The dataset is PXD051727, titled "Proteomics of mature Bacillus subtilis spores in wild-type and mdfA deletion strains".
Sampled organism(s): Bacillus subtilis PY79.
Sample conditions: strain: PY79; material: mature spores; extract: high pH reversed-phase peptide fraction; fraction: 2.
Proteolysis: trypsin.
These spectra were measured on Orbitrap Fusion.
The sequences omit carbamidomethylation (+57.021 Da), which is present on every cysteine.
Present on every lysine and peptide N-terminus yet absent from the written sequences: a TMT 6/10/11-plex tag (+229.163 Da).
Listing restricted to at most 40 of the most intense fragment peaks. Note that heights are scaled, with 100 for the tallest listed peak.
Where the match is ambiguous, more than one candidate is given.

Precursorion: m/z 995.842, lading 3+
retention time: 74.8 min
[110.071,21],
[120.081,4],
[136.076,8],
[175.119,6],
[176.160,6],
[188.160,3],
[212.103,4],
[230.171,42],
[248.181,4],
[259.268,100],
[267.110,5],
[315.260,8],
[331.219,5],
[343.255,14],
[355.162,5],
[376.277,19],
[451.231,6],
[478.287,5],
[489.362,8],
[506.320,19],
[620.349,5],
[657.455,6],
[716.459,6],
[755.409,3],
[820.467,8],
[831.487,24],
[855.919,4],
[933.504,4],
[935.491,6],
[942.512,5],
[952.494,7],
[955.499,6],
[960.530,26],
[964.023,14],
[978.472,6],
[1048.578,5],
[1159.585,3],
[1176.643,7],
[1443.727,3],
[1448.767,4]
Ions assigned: 110.07 (Imm-H), 136.08 (Imm-Y), 230.17 (tag ion), 315.26 (a1), 343.26 (b1), 355.16 (int. EPQ), 506.32 (b2), 620.35 (y3), 716.46 (b4), 820.47 (y5), 831.49 (b5), 935.49 (y6), 942.51 (b6-H2O), 960.53 (b6), 1048.58 (y7), 1176.64 (y8), 1443.73 (b10)
Likeliest peptide: IYPLDEPQEEHEVQLN[Deamidated]SLKED picked at isotope +1
Probability correct: 85%
Close rivals: none of these (prob. 15%)
Modified residues: deamidation on N16
Molecular formula: C126[13C]8H208N28[15N]2O46
Intensity explained: 48%
Bond coverage: 11 of 20
From protein: Small, acid-soluble spore protein H (sspH, O31552)
Position in protein: 39-59